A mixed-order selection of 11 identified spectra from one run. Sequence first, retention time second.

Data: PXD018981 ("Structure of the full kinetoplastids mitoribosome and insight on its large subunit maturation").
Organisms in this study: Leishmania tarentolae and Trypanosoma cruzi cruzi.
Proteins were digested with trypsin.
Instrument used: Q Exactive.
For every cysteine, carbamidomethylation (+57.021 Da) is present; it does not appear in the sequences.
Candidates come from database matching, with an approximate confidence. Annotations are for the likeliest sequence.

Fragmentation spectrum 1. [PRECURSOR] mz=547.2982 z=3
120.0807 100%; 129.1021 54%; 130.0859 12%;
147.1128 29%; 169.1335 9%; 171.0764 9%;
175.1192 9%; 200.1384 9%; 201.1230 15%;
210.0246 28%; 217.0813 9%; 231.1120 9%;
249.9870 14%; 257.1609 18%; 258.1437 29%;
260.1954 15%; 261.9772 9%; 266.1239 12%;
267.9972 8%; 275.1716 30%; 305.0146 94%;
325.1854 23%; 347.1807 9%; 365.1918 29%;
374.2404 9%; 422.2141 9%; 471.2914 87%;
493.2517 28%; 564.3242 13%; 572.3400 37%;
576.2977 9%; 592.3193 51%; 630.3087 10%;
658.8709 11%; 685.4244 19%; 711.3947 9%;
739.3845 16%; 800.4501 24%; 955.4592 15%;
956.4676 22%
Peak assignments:
- y1, 147.1128
- y2, 275.1716
- y3, 374.2404
- y4, 471.2914
- y5, 572.3400
- y6, 685.4244
- y7, 800.4501
- b3, 365.1918
- b4, 422.2141
- b5, 493.2517
- b6, 592.3193
- b7, 739.3845
- b9, 955.4592
- y1-H2O, 129.1021
- y1-NH3, 130.0859
- y2-H2O, 257.1609
- y2-NH3, 258.1437
- b3-H2O, 347.1807
- b11-H2O++, 576.2977
- a2, 200.1384
- a6, 564.3242
- a7, 711.3947
- int TD, 217.0813
- int HGA, 266.1239
- int PVQ, 325.1854
- imm F, 120.0807
Top candidate: NLHGAVFTDLTPVQK (confidence 99%)
tR = 92.0 min

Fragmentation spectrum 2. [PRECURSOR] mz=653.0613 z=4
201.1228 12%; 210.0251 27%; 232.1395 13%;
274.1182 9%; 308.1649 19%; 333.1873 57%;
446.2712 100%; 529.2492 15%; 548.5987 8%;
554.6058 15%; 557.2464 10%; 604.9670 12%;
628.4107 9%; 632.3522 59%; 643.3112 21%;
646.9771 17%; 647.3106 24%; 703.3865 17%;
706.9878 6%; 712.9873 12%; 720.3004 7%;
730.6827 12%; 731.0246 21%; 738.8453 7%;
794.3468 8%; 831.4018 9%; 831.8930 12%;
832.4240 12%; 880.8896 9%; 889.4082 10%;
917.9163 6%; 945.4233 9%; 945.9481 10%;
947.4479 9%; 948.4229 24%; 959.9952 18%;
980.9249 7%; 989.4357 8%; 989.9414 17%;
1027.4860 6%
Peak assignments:
- y2, 232.1395
- y3, 333.1873
- y4, 446.2712
- y5, 632.3522
- y6, 703.3865
- y7, 832.4240
- y8, 947.4479
- y13++, 831.4018
- y13+++, 554.6058
- y17+++, 730.6827
- b5, 557.2464
- b6, 720.3004
- b8, 948.4229
- b12++, 738.8453
- b13++, 831.8930
- b14++, 889.4082
- b16++, 989.4357
- y5-NH3++, 308.1649
- b3-H2O, 274.1182
- b14-NH3++, 880.8896
- b16-NH3++, 980.9249
- a5, 529.2492
- b16++ iso1, 989.9414
Top candidate: GSFQHYLDERDKWDEAWLTGR (confidence 99%)
tR = 128.6 min

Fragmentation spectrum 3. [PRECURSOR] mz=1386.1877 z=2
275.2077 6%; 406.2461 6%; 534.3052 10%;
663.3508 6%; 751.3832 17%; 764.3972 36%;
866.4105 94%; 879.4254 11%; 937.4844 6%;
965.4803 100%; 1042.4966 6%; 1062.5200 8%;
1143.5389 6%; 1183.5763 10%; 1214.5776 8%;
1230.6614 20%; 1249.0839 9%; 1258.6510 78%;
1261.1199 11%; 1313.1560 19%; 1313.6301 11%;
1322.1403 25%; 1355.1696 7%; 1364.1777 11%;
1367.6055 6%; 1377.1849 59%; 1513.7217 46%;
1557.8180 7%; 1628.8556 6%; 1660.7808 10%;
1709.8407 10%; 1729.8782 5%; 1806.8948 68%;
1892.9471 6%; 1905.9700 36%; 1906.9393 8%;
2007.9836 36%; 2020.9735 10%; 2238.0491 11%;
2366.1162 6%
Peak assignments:
- y2, 275.2077
- y3, 406.2461
- y4, 534.3052
- y5, 663.3508
- y6, 764.3972
- y7, 879.4254
- y8, 1042.4966
- y9, 1143.5389
- y10, 1214.5776
- y13, 1513.7217
- y15, 1709.8407
- y16, 1806.8948
- y17, 1905.9700
- y18, 2020.9735
- y23++, 1261.1199
- b7, 751.3832
- b8, 866.4105
- b9, 965.4803
- b10, 1062.5200
- b12, 1258.6510
- b15, 1557.8180
- b16, 1628.8556
- b17, 1729.8782
- b18, 1892.9471
- b19, 2007.9836
- b21, 2238.0491
- b22, 2366.1162
- b22++, 1183.5763
- b23++, 1249.0839
- b24++, 1313.1560
- a9, 937.4844
- a12, 1230.6614
- p-H2O++, 1377.1849
Top candidate: LHTAGRDDVPPVPTTATYDTEQMKK (confidence 98%)
tR = 75.2 min

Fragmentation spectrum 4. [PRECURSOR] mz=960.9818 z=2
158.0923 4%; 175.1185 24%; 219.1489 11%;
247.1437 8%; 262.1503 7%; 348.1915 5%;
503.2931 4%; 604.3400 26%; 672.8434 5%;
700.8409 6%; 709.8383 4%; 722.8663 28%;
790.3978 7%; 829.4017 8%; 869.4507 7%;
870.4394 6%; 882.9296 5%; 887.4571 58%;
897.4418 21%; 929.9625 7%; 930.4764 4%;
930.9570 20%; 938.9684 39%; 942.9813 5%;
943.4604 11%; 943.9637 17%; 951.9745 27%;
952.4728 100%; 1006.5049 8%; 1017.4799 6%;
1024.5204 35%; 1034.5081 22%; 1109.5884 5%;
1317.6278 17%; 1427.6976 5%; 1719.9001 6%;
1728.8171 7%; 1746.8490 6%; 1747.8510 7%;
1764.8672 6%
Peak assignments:
- y1, 175.1185
- y2, 262.1503
- y4, 503.2931
- y5, 604.3400
- y7, 790.3978
- y8, 887.4571
- y9, 1024.5204
- y12++, 722.8663
- b2, 247.1437
- b3, 348.1915
- b7, 897.4418
- b8, 1034.5081
- b11, 1317.6278
- b12++, 709.8383
- b15, 1746.8490
- y1-NH3, 158.0923
- y8-H2O, 869.4507
- y8-NH3, 870.4394
- y9-H2O, 1006.5049
- y12-NH3, 1427.6976
- y14-NH3++, 829.4017
- b8-NH3, 1017.4799
- b15-H2O, 1728.8171
- a2, 219.1489
- p-H2O++, 951.9745
- p-NH3++, 952.4728
- b15 iso1, 1747.8510
Top candidate: FVTETYRHPGETLQSR (confidence 99%)
tR = 62.5 min

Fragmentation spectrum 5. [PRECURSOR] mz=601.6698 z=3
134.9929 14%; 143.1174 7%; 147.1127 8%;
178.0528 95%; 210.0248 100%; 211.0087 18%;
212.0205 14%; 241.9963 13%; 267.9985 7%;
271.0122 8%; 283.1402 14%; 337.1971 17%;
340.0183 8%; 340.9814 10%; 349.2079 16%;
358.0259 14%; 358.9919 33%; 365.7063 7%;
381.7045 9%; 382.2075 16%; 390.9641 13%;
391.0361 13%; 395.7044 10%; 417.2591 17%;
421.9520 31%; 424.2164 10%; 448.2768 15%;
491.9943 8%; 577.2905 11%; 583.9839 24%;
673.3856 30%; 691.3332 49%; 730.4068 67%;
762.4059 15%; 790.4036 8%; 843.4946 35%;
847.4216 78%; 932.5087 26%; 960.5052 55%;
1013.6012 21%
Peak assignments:
- y1, 147.1127
- y3, 349.2079
- y4, 448.2768
- y6, 673.3856
- y6++, 337.1971
- y7, 730.4068
- y7++, 365.7063
- y8, 843.4946
- y10, 1013.6012
- b3, 417.2591
- b4, 577.2905
- b5, 691.3332
- b6, 790.4036
- b6++, 395.7044
- b7, 847.4216
- b7++, 424.2164
- b8, 960.5052
- a6, 762.4059
- a8, 932.5087
- int GPQ, 283.1402
- int GPQV, 382.2075
Top candidate: RLFCNVGLLGPQVTTK (confidence 99%)
tR = 105.7 min

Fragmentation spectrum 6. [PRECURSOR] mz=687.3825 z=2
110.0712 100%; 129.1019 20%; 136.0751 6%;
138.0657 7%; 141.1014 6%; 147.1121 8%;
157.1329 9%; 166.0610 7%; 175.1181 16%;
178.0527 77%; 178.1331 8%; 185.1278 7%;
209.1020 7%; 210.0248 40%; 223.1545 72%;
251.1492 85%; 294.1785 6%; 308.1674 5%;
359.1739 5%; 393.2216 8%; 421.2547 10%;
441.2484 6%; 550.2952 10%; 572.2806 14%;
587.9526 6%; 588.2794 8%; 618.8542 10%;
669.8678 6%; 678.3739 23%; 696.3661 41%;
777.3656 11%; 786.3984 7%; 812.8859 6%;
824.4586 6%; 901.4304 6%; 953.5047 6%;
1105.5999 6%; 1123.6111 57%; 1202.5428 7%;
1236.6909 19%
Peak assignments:
- y1, 147.1121
- y2, 294.1785
- y3, 441.2484
- y6, 696.3661
- y7, 824.4586
- y8, 953.5047
- y10, 1123.6111
- y11, 1236.6909
- y11++, 618.8542
- b2, 251.1492
- b3, 308.1674
- b4, 421.2547
- b5, 550.2952
- y1-H2O, 129.1019
- y10-H2O, 1105.5999
- a2, 223.1545
- p-H2O++, 678.3739
- imm H, 110.0712
Top candidate: HLGIEKPGTFFK (confidence 99%)
tR = 81.1 min

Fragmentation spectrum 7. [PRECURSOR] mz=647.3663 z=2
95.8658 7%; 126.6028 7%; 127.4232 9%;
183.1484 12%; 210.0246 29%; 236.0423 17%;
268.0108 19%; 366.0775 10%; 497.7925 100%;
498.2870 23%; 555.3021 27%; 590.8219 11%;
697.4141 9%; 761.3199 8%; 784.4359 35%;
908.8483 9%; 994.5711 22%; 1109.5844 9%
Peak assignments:
- y6, 697.4141
- y7, 784.4359
- y9, 994.5711
- y9++, 497.7925
- y10, 1109.5844
- y10++, 555.3021
- y11++, 590.8219
Top candidate: LADPLSAKSHVR (confidence 99%)
tR = 48.7 min

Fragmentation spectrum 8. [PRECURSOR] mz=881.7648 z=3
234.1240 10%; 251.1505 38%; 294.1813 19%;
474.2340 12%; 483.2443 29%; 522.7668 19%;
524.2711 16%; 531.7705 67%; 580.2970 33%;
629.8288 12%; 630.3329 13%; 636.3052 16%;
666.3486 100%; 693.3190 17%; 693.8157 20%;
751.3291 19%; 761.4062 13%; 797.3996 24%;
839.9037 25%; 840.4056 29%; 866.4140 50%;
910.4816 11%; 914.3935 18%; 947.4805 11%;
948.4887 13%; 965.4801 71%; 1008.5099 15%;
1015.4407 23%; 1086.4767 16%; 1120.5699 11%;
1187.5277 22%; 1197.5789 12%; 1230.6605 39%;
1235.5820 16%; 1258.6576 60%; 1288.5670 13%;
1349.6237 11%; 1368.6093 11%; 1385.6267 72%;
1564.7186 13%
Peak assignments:
- y5, 636.3052
- y6, 751.3291
- y7, 914.3935
- y8, 1015.4407
- y9, 1086.4767
- y10, 1187.5277
- y11, 1288.5670
- y12, 1385.6267
- y12++, 693.3190
- y15++, 839.9037
- b2, 251.1505
- b8, 866.4140
- b9, 965.4801
- b9++, 483.2443
- b10++, 531.7705
- b11++, 580.2970
- b12, 1258.6576
- b12++, 629.8288
- y12-NH3, 1368.6093
- y14-NH3, 1564.7186
- b9-H2O++, 474.2340
- b10-H2O++, 522.7668
- a12, 1230.6605
- int VPP, 294.1813
- b12++ iso1, 630.3329
- y12++ iso1, 693.8157
- y15++ iso1, 840.4056
Top candidate: LHTAGRDDVPPVPTTATYDTEQMK (confidence 99%)
tR = 83.3 min

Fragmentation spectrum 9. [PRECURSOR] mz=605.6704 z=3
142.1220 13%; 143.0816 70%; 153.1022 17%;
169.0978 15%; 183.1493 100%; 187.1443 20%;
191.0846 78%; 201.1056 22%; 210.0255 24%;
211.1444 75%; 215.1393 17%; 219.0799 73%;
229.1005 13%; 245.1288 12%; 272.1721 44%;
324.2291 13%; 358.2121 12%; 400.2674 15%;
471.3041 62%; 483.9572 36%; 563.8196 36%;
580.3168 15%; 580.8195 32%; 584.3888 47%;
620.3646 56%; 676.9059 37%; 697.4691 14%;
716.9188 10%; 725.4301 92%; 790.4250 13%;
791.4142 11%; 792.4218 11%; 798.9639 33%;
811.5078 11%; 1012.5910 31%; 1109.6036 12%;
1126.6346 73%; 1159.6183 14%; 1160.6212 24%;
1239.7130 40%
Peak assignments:
- y2, 272.1721
- y3, 400.2674
- y4, 471.3041
- y5, 584.3888
- y6, 697.4691
- y7, 811.5078
- y9, 1012.5910
- y10, 1126.6346
- y10++, 563.8196
- y11, 1239.7130
- y11++, 620.3646
- y12++, 676.9059
- y13++, 725.4301
- y13+++, 483.9572
- y14++, 798.9639
- b2, 219.0799
- y10-NH3, 1109.6036
- y13-NH3++, 716.9188
- a2, 191.0846
- int PL-CO, 183.1493
- int PL, 211.1444
- int FP, 245.1288
- int PLI, 324.2291
- int FPL, 358.2121
Top candidate: SMFPLINSNNLLAKPR (confidence 99%)
tR = 124.1 min

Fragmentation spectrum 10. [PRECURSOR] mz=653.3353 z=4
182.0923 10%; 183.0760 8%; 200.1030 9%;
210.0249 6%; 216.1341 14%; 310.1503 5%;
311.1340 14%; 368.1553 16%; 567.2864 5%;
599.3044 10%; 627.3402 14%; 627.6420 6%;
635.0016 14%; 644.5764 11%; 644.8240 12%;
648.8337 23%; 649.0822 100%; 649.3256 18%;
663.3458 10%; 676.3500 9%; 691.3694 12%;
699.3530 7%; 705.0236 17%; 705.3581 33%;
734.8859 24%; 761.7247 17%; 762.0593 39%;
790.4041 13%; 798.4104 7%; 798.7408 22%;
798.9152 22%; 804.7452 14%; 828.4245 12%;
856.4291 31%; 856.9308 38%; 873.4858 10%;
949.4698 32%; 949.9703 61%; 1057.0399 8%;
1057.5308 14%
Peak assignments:
- y5, 663.3458
- y7, 873.4858
- y10++, 627.3402
- y11++, 691.3694
- y12++, 734.8859
- y13++, 798.9152
- y14++, 856.4291
- y15++, 949.4698
- y17++, 1057.0399
- y17+++, 705.0236
- y19+++, 761.7247
- b2, 200.1030
- y13-NH3++, 790.4041
- b2-H2O, 182.0923
- b2-NH3, 183.0760
- b3-H2O, 310.1503
- b3-NH3, 311.1340
- b4-NH3, 368.1553
- b6-H2O, 567.2864
- p-H2O++++, 648.8337
- p-NH3++++, 649.0822
- int SK, 216.1341
- y17+++ iso1, 705.3581
- y19+++ iso1, 762.0593
- y14++ iso1, 856.9308
- y15++ iso1, 949.9703
Top candidate: QAQGISKWDQSQSHRPLPYVER (confidence 99%)
tR = 79.8 min

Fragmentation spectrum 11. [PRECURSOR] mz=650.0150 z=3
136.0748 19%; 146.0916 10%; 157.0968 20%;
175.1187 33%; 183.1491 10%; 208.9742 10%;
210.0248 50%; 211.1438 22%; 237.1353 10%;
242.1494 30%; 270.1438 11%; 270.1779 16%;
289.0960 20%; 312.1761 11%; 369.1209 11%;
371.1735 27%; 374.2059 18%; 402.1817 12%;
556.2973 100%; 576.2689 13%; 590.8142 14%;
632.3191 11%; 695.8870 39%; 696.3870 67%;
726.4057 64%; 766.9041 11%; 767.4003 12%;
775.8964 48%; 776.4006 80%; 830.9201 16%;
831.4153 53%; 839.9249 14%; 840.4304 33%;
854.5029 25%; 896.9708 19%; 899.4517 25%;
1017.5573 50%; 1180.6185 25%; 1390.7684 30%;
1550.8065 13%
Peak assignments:
- y1, 175.1187
- y2, 312.1761
- y4, 556.2973
- y6, 726.4057
- y7, 854.5029
- y8, 1017.5573
- y9, 1180.6185
- y9++, 590.8142
- y11, 1390.7684
- y11++, 695.8870
- y12, 1550.8065
- y12++, 775.8964
- y13++, 839.9249
- b2, 157.0968
- b3, 270.1779
- y4-NH3++, 270.1438
- y13-NH3++, 831.4153
- int PL-CO, 183.1491
- int PL, 211.1438
- int IQ, 242.1494
- int QC, 289.0960
- int CPL, 371.1735
- int PLY, 374.2059
- int IQC, 402.1817
- imm Y, 136.0748
- y12++ iso1, 776.4006
Top candidate: GVIQCPLYYKGIPFHR (confidence 99%)
tR = 105.3 min